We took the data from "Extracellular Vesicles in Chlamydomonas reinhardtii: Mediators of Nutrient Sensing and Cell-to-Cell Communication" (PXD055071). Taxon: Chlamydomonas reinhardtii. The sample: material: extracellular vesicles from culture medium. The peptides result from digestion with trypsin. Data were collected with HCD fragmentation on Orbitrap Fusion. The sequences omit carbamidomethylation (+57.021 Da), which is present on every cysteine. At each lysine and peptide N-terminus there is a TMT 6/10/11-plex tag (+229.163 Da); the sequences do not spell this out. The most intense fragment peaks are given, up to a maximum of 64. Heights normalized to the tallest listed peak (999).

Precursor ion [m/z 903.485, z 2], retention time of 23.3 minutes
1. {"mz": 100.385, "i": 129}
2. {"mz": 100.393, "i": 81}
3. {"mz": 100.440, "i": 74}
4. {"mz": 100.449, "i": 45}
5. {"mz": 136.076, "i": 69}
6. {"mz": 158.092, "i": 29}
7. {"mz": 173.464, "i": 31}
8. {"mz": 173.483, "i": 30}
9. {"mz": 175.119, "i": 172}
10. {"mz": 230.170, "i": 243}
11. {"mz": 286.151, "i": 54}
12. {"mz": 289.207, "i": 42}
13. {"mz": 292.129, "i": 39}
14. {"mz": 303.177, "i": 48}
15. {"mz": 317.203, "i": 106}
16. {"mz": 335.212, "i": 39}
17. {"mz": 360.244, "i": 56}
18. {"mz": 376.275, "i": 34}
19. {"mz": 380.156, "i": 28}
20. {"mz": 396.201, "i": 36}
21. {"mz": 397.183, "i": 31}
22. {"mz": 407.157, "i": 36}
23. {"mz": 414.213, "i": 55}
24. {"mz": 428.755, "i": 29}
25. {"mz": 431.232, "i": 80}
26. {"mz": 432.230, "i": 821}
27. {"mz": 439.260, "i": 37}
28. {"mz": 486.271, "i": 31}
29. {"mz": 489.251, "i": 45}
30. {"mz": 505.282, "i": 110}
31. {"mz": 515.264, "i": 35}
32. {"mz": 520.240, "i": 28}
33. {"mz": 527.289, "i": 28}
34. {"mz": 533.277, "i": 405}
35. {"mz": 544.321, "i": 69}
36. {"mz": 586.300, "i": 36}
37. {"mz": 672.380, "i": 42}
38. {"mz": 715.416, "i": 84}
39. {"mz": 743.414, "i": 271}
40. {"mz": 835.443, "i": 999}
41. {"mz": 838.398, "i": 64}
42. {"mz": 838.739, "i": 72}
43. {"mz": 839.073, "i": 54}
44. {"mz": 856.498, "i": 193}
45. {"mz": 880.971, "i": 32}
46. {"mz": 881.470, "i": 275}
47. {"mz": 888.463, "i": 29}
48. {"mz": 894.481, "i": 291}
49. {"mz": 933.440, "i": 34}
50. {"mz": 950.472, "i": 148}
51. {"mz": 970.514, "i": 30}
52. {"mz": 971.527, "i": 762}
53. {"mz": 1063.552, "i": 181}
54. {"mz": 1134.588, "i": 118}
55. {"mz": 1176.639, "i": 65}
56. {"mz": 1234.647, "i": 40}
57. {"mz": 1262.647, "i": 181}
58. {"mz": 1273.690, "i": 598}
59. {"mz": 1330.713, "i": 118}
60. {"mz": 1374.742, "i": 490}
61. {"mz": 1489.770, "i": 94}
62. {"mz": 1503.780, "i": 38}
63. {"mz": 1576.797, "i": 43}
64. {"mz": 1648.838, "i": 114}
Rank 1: SDTPILDYQLQQR
Estimated probability: 0.99
Modifications: only the fixed ones | Monoisotopic mass: 1804.9522 Da | Intensity explained: 81% | Backbone bonds with an ion: 12 of 12 | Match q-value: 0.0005 | Protein match: Acyl-coenzyme A oxidase (CHLRE_11g467350v5, A0A2K3D821) | Protein positions: 337-349 | Species: Chlamydomonas reinhardtii
Peak identities: 136.076: Y immonium, 158.092: y1-NH3, 175.119: y1, 230.170: cleaved tag, 286.151: y2-NH3, 289.207: a1, 292.129: internal YQ, 303.177: y2, 317.203: b1, 407.157: internal DYQ, 431.232: y3, 432.230: b2, 505.282: a3, 515.264: b3-H2O, 520.240: internal LDYQ, 527.289: y4-NH3, 533.277: b3, 544.321: y4, 672.380: y5, 715.416: a5, 743.414: b5, 835.443: y6, 856.498: b6, 894.481: precursor-H2O++, 933.440: y7-NH3, 950.472: y7, 971.527: b7, 1063.552: y8, 1134.588: b8, 1176.639: y9, 1234.647: a9, 1262.647: b9, 1273.690: y10, 1374.742: y11, 1489.770: y12, 1503.780: b11